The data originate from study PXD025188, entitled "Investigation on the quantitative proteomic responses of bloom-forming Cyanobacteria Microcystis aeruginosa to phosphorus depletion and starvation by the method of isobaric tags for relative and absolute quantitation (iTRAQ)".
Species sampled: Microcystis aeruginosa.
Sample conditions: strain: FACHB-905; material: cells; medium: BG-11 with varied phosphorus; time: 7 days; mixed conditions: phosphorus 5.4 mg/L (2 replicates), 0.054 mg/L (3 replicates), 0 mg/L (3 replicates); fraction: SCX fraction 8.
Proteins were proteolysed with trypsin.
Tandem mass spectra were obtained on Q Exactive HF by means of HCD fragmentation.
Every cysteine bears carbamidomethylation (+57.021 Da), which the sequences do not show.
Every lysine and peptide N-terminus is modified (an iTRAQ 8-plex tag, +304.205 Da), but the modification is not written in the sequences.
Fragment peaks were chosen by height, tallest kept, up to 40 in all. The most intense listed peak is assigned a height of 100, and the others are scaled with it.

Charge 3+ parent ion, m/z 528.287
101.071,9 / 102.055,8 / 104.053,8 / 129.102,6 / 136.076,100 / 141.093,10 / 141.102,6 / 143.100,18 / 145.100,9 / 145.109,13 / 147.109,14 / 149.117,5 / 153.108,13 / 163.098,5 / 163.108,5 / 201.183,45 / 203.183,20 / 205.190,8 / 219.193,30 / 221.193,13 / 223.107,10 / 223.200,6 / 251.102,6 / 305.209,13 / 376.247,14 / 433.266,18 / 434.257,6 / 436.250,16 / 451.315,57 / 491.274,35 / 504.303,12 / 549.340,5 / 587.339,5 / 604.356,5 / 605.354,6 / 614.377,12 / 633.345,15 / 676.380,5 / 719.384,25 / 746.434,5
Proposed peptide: ADIDYSYK [very strong]
Mods: only the fixed ones; Formula: C58[13C]14H111N15[15N]2O22; Calculated monoisotopic mass: 1581.8500 Da; Matched intensity: 42%; Bonds covered: 6 of 7; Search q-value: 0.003; Protein match: Small ribosomal subunit protein uS3 (rpsC, B0JHZ7); Measured neutral mass: 1581.839 Da; Residues the ladder does not order: Y5-S6
Matched peaks: 451.315 (y1), 614.377 (y2), 376.247 (b1), 491.274 (b2), 604.356 (b3), 719.384 (b4), 136.076 (Imm-Y), 305.209 (cleaved tag)